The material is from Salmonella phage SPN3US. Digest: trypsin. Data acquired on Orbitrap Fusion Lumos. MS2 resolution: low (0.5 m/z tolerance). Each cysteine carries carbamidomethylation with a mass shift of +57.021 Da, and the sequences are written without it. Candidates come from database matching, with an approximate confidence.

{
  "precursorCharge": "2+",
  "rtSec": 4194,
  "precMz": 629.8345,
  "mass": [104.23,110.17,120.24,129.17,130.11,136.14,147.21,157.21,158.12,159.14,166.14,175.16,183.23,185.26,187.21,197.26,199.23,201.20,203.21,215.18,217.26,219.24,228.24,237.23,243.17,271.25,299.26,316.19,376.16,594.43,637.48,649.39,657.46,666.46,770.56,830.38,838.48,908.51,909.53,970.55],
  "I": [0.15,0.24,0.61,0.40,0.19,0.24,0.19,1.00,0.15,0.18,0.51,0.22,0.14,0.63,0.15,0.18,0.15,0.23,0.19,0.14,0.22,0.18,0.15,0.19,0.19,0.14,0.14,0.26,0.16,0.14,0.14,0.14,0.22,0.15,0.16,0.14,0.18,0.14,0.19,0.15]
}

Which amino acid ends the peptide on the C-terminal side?
Phenylalanine [F].

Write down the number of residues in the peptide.
Number of residues: 12.

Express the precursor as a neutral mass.
Using (m/z − 1.00728) × 2, the mass is 1257.654 Da.

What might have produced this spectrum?
1. AIMIAHTLGNAF (99%)

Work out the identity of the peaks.
- a2, 157.21
- b2, 185.26
- imm F, 120.24
- y1, 166.14
- b3, 316.19
- imm H, 110.17
- y2, 237.23
- y2-H2O, 219.24
- imm M, 104.23
- y8, 830.38
- b9, 908.51
- y11^2+, 594.43
- b6, 637.48

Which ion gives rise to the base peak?
For m/z 157.21, the assignment is a2: the first 2 residues (AI), charge 1+, minus CO.